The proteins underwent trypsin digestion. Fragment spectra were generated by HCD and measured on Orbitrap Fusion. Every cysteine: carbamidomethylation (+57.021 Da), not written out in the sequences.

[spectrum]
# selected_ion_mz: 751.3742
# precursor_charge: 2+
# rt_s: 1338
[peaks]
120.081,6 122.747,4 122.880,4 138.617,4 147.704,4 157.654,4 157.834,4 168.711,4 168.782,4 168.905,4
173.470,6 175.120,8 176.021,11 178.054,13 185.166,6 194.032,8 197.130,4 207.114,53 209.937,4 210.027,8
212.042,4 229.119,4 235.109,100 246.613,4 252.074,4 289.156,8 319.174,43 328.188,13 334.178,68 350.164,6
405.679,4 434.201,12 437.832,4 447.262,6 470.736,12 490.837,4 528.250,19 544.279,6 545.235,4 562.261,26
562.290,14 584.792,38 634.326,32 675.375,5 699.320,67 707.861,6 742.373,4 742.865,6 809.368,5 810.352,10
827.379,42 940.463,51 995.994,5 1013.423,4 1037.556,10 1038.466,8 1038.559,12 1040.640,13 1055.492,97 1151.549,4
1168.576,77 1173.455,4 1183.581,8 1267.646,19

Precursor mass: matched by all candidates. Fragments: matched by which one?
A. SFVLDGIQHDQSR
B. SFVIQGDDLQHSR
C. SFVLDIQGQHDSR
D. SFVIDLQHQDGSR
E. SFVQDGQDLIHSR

D, which is SFVIDLQHQDGSR. Count the b and y ions that match: 14 for A, 11 for B, 18 for C, 22 for D and 8 for E.

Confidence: secure, 99%
Peak assignments: imm. F 120.08 | y1 175.12 | a2 207.11 | int. ID 229.12 | b2 235.11 | y3 319.17 | int. VID 328.19 | b3 334.18 | y6 2+ 350.16 | y7-NH3 2+ 405.68 | y4 434.20 | b4 447.26 | y8 2+ 470.74 | y9 2+ 528.25 | b5-H2O 544.28 | y5-NH3 545.24 | y5 562.26 | b5 562.29 | y10 2+ 584.79 | y11 2+ 634.33 | b6 675.38 | y6 699.32 | y12 2+ 707.86 | precursor-H2O 2+ 742.37 | precursor-NH3 2+ 742.87 | y7-H2O 809.37 | y7-NH3 810.35 | y7 827.38 | y8 940.46 | y9-NH3 1038.47 | y9 1055.49 | y10-NH3 1151.55 | y10 1168.58 | b10 1183.58 | y11 1267.65